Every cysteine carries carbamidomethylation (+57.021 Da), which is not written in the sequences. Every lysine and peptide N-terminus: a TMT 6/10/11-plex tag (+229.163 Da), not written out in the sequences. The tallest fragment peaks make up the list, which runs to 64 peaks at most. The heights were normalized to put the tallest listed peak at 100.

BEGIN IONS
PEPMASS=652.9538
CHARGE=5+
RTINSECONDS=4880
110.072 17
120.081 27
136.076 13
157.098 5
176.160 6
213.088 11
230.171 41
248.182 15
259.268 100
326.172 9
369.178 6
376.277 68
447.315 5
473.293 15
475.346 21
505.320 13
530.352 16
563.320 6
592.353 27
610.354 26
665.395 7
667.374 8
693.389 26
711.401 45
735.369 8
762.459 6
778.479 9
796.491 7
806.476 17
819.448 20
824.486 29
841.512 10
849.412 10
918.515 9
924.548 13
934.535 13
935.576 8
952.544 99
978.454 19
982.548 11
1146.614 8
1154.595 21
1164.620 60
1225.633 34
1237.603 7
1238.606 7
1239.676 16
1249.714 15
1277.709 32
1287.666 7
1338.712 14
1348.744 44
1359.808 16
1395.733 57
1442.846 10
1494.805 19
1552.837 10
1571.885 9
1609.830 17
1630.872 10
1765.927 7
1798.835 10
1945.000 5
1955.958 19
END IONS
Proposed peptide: TAAHTIQPDIAFGVDVGIAGDTPGISEK with a sodium ion in place of a proton (+21.982 Da) (unlocalised)
Match probability: 0.90
Protein: Putative aminopeptidase YsdC (ysdC, P94521); Location: 223-250; Protein's organism: Bacillus subtilis; Precursor neutral mass: 3259.733 Da
Fragment annotation: 376.277 [y1+], 505.320 [y2+], 592.353 [y3+], 762.459 [y5+], 1154.595 [y9+], 1225.633 [y10+], 1338.712 [y11+], 1395.733 [y12+], 1494.805 [y13+], 1609.830 [y14+], 1765.927 [y16+], 473.293 [b3+], 610.354 [b4+], 711.401 [b5+], 824.486 [b6+], 952.544 [b7+], 1164.620 [b9+], 1277.709 [b10+], 1348.744 [b11+], 1552.837 [b13+], 693.389 [b5-H2O+], 806.476 [b6-H2O+], 934.535 [b7-H2O+], 1146.614 [b9-H2O+], 796.491 [a6+], 924.548 [a7+], 1249.714 [a10+], 1630.872 [parent++], 157.098 [int(GV)], 213.088 [int(PD)], 326.172 [int(PDI)], 110.072 [H immonium], 120.081 [F immonium], 230.171 [intact tag]

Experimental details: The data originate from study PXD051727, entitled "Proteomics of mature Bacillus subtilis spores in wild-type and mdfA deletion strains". The biological source of the sample is Bacillus subtilis PY79. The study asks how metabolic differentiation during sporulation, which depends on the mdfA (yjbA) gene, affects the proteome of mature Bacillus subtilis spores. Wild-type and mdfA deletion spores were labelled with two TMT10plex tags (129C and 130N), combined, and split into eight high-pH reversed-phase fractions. Sample conditions: strain: PY79; material: mature spores; extract: high pH reversed-phase peptide fraction; fraction: 4. Proteolysis: trypsin. Mass spectrometer: Orbitrap Fusion.